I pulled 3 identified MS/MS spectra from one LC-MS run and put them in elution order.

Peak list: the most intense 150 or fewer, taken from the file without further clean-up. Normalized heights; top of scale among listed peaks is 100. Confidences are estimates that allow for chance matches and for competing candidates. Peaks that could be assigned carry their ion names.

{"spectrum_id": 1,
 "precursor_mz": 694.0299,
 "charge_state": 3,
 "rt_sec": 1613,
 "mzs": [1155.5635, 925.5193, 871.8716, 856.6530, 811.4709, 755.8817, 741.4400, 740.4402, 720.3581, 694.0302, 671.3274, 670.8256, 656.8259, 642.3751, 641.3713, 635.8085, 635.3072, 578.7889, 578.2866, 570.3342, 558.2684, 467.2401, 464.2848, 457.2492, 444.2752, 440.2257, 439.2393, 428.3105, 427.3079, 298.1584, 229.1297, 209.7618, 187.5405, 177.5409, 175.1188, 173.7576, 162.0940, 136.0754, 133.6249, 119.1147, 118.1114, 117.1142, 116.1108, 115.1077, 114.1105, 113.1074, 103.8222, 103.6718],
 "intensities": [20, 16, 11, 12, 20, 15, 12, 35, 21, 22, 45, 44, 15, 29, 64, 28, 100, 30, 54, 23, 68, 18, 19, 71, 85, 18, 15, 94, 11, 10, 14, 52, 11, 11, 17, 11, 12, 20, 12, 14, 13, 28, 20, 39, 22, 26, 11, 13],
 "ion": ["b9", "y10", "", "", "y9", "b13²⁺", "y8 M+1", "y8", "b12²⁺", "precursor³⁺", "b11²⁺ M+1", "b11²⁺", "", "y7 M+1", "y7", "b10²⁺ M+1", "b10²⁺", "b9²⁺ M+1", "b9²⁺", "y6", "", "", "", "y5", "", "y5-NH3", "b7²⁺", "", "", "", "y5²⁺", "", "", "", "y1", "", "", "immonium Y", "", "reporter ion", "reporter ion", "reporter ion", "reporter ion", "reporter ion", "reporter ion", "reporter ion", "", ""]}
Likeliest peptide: [iTRAQ8plex]-GRGGSTGYDNAVALPAGGR (prob. 0.90)
Explained intensity: 65%; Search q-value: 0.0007; Neutral mass: 2079.068 Da; Stretches of unproven order: G1-G7, Y8-D9, P15-G18

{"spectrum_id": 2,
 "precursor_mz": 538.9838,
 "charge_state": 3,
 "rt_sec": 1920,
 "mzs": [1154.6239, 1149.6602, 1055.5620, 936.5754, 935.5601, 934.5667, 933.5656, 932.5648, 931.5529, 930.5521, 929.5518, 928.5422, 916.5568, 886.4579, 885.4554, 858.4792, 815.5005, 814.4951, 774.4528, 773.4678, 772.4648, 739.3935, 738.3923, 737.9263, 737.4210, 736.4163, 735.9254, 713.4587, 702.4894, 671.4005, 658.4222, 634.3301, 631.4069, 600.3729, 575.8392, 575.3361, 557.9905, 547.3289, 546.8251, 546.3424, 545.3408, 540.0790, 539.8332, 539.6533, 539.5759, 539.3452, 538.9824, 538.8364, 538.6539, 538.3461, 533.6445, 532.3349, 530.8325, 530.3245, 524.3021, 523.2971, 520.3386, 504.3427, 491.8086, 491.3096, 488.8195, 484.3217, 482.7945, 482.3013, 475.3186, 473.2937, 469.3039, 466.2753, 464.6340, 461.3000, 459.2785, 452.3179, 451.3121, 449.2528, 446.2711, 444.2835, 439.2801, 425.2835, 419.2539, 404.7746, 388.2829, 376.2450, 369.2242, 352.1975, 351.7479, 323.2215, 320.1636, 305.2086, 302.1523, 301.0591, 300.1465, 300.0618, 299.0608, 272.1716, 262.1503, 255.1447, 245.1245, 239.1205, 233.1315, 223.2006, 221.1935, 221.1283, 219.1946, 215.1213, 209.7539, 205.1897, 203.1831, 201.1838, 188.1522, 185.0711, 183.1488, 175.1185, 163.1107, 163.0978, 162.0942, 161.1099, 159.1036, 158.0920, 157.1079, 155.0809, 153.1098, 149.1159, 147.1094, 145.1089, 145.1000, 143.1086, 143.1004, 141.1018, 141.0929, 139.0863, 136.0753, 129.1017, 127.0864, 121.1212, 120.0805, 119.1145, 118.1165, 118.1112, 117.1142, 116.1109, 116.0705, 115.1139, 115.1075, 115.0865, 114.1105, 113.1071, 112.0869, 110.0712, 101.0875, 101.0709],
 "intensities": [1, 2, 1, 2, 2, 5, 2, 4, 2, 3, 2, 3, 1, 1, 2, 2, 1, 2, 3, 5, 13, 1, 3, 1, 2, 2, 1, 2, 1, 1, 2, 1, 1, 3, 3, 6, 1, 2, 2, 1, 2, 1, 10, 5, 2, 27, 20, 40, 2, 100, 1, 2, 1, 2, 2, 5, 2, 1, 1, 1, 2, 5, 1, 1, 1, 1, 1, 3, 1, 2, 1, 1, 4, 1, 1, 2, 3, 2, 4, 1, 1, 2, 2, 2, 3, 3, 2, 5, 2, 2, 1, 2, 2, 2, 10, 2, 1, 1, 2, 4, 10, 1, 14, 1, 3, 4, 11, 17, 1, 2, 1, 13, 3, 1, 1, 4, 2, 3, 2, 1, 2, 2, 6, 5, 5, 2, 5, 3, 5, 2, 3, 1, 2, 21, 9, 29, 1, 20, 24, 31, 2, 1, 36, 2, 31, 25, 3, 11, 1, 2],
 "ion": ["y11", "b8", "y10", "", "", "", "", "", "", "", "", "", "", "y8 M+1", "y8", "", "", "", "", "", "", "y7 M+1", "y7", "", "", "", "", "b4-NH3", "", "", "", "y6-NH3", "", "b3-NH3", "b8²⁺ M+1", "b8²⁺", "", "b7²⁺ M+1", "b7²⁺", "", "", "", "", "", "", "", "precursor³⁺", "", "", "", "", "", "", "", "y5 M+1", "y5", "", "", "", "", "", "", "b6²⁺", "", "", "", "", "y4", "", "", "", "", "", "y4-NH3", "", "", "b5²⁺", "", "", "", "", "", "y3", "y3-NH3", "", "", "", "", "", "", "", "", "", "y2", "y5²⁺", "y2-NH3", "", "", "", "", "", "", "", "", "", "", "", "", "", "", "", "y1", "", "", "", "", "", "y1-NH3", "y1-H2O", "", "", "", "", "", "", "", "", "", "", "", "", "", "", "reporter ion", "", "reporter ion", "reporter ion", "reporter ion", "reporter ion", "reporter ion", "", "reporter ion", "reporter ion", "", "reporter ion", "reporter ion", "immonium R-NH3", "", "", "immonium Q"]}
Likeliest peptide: [iTRAQ8plex]-RVGIFSQGPPPR (prob. 0.99)
Explained intensity: 41%; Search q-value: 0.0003; Neutral mass: 1613.930 Da; Stretches of unproven order: G3-I4
Looks chimeric with: [iTRAQ8plex]-NIVGTLR, 2+, precursor 538.84. Ions: y4 (446.2711); b2 (532.3349); y5 (545.3408); b3 (631.4069); y6 (658.4222)

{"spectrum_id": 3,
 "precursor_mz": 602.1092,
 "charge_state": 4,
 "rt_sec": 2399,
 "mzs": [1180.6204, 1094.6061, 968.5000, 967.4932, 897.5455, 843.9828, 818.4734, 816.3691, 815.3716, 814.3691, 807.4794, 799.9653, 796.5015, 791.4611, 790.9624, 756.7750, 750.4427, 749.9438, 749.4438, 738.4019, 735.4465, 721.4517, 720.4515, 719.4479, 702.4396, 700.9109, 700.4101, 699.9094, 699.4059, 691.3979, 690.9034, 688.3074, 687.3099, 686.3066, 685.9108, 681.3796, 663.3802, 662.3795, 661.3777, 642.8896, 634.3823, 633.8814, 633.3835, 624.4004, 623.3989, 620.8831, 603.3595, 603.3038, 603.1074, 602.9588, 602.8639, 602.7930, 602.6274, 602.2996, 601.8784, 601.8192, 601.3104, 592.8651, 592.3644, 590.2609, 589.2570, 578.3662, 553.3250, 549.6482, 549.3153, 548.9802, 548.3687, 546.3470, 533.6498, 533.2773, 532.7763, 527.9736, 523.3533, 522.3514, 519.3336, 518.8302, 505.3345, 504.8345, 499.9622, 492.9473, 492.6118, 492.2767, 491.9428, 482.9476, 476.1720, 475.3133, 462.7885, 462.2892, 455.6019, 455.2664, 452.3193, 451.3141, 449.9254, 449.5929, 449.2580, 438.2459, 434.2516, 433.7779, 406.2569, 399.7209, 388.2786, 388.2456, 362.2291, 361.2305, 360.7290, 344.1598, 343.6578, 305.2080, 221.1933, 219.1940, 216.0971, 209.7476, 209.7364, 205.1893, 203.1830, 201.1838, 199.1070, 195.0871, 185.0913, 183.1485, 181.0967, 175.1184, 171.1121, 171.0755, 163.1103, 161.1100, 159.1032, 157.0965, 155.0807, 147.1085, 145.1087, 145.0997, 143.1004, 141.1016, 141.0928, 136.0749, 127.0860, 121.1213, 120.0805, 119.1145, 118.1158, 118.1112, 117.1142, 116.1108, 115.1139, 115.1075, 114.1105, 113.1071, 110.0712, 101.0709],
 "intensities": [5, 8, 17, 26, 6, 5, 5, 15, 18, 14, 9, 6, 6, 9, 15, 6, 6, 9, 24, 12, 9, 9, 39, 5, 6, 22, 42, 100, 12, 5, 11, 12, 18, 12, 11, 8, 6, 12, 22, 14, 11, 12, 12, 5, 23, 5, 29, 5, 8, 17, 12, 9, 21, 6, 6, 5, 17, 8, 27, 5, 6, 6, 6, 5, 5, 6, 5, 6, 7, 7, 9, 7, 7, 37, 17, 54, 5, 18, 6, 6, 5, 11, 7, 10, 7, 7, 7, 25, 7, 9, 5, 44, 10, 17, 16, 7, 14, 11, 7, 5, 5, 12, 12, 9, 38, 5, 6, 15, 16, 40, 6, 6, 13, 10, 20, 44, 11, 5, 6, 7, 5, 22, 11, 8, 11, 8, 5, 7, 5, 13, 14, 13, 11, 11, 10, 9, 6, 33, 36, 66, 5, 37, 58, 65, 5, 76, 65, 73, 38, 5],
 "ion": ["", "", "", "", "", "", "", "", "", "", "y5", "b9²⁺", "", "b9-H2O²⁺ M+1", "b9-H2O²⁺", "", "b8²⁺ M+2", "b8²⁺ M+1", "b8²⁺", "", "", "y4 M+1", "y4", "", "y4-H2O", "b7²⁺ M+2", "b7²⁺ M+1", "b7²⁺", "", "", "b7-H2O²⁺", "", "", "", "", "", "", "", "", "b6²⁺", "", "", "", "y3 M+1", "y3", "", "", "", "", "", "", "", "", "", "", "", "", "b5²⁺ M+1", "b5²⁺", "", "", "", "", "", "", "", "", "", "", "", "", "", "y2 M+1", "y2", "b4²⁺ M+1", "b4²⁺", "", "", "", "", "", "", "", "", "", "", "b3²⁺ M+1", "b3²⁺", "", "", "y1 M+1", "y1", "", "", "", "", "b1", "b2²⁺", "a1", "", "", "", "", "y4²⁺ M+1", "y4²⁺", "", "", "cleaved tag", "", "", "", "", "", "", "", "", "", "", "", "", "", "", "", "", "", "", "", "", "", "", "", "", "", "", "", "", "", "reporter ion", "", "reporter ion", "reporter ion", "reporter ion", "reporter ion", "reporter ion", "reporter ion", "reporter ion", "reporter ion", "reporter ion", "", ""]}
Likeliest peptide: [iTRAQ8plex]-EK[iTRAQ8plex]GIFTNVTSPTAK[iTRAQ8plex] (prob. 0.99)
Explained intensity: 50%; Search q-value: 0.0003; Neutral mass: 2404.408 Da; Stretches of unproven order: none

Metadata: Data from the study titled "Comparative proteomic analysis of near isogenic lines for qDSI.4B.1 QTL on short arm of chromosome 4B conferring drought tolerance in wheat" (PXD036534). The sample derives from Triticum aestivum. Sample conditions: strain: near-isogenic line pair qDSI.4B.1-8; material: flag leaf; time: 7 days after anthesis; fraction: 8. Proteolysis: trypsin. Instrument = Q Exactive HF.